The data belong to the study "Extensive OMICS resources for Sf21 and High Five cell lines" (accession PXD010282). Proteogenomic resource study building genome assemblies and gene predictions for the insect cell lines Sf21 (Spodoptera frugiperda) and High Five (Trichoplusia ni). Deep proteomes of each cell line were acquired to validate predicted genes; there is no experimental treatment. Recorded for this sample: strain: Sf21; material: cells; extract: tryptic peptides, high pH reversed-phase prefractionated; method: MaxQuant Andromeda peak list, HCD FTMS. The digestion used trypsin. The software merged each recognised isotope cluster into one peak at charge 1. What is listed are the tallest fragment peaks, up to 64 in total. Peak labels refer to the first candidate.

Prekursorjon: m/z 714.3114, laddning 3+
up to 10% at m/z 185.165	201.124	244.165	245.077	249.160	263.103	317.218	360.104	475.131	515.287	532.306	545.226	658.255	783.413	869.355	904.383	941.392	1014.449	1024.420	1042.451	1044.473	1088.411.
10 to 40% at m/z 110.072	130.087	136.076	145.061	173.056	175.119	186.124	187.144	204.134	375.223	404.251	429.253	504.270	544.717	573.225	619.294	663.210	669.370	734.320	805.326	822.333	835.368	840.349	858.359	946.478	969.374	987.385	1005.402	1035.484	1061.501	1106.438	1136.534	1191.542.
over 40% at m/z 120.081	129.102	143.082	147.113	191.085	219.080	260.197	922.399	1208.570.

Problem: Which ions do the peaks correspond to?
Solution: {"y1 +K": 147.113, "y2 +L": 260.197, "y3 +D": 375.223, "y4 +E": 504.270, "y5 +D": 619.294, "y6 +D": 734.320, "y7 +T": 835.368, "y8 +S": 922.399, "y9 +L": 1035.484, "y10 +T": 1136.534, "b2 +N(deam)G": 173.056, "b5 +EDR": 573.225, "b8 +PST": 858.359, "b9 +M(ox)": 1005.402, "b10 +T": 1106.438, "y1-H2O": 129.102, "y1-NH3": 130.087, "y8-H2O": 904.383, "b8-H2O": 840.349, "b9-CH4SO": 941.392, "b9-H2O": 987.385, "b10-CH4SO": 1042.451, "b10-H2O^2": 544.717, "a2": 145.061, "a5": 545.226, "int LS": 201.124, "int ED": 245.077, "int DDE": 360.104, "int DDED": 475.131}

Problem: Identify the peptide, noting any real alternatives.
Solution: N(deam)GEDRPSTM(ox)TLSTDDEDLK
Reliability: 98%

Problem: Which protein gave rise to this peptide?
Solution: non-specific serine/threonine protein kinase (LOC118277362, A0A9R0EWR4, Spodoptera frugiperda), residues 265 to 283; it is shared, with other genes numbering 1.